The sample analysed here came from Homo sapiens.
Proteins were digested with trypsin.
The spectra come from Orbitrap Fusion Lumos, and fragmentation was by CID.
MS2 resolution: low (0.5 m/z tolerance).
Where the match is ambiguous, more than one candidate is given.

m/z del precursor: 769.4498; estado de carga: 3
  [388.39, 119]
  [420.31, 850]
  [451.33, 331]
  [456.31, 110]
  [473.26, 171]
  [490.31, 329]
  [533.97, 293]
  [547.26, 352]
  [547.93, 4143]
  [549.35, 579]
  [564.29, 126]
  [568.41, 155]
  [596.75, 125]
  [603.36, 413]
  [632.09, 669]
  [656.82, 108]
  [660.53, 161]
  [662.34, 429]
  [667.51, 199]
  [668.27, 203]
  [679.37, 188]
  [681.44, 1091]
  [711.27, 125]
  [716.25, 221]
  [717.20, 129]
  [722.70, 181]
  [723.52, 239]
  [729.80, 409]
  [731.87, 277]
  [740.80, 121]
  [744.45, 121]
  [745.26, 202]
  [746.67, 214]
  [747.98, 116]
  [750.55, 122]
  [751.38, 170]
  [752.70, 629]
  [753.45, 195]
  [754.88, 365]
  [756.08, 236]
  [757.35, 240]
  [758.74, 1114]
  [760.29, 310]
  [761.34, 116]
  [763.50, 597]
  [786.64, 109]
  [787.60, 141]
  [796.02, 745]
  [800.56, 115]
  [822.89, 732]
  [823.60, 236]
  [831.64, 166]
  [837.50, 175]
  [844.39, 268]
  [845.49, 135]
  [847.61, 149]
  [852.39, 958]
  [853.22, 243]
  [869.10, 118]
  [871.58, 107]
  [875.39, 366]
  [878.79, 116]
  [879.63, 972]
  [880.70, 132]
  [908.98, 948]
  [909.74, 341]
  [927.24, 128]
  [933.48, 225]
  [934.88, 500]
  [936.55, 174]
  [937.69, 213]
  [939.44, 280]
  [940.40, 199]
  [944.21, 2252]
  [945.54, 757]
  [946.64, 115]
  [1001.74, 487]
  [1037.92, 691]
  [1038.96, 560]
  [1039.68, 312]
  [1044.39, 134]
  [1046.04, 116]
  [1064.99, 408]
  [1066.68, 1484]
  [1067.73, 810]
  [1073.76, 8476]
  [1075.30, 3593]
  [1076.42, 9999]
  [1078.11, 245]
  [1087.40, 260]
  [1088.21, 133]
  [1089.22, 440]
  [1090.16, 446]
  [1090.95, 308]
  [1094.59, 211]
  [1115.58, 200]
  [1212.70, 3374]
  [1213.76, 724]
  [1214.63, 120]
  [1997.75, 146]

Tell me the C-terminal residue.
It is arginine (R).

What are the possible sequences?
[+304.2071]-DELK[+304.2071]PAVTQLLWER, 99%

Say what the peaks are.
547.93 is b4^2; 1212.70 is y10; 944.21 is y13^2; 1066.68 is b13^2 or a4; 681.44 is b7^2; 879.63 is y12^2; 852.39 is b10^2; 908.98 is b11^2; 420.31 is b1; 945.54 is y7; 796.02 is b9^2; 822.89 is y11^2; 1213.76 is y10 iso1; 632.09 is b6^2; 662.34 is b3; 603.36 is y4; 490.31 is y3; 731.87 is b8^2; 844.39 is y6; 1094.59 is b4; 845.49 is y6 iso1; 946.64 is y7 iso1